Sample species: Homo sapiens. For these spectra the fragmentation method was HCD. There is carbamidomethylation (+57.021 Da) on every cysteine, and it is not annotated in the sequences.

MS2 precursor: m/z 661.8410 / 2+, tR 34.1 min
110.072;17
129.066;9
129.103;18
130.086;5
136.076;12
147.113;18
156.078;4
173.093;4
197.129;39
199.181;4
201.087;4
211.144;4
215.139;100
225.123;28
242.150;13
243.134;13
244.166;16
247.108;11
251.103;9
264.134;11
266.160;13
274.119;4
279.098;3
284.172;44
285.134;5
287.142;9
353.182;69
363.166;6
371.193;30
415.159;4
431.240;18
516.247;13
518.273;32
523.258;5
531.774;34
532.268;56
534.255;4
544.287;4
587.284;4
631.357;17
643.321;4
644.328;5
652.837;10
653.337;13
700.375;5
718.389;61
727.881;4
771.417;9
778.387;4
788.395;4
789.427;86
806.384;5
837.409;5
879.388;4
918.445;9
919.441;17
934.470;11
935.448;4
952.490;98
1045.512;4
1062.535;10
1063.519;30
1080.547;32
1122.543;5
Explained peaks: {"147.113": "y1", "284.172": "y2", "431.240": "y3", "518.273": "y4", "631.357": "y5", "718.389": "y6", "789.427": "y7", "952.490": "y8", "1080.547": "y9", "243.134": "b2", "371.193": "b3", "534.255": "b4", "129.103": "y1-H2O", "130.086": "y1-NH3", "266.160": "y2-H2O", "700.375": "y6-H2O", "771.417": "y7-H2O", "934.470": "y8-H2O", "1062.535": "y9-H2O", "1063.519": "y9-NH3", "531.774": "y9-H2O^2+", "532.268": "y9-NH3^2+", "225.123": "b2-H2O", "353.182": "b3-H2O", "516.247": "b4-H2O", "587.284": "b5-H2O", "215.139": "a2", "652.837": "prec-H2O^2+", "242.150": "int(IQ)", "285.134": "int(FH)", "363.166": "int(QYA)", "110.072": "H immonium", "136.076": "Y immonium", "653.337": "prec-H2O^2+ isotope"}
Peptide call: EIQYASLSFHK
Chance of being right: 99%
Modifications: none; Calculated mass: 1321.6667 Da; Bonds covered: 9 of 10; Protein match: Sialic acid-binding Ig-like lectin 12 (SIGLEC12, Q96PQ1); Protein positions: 562-572; Protein's organism: Homo sapiens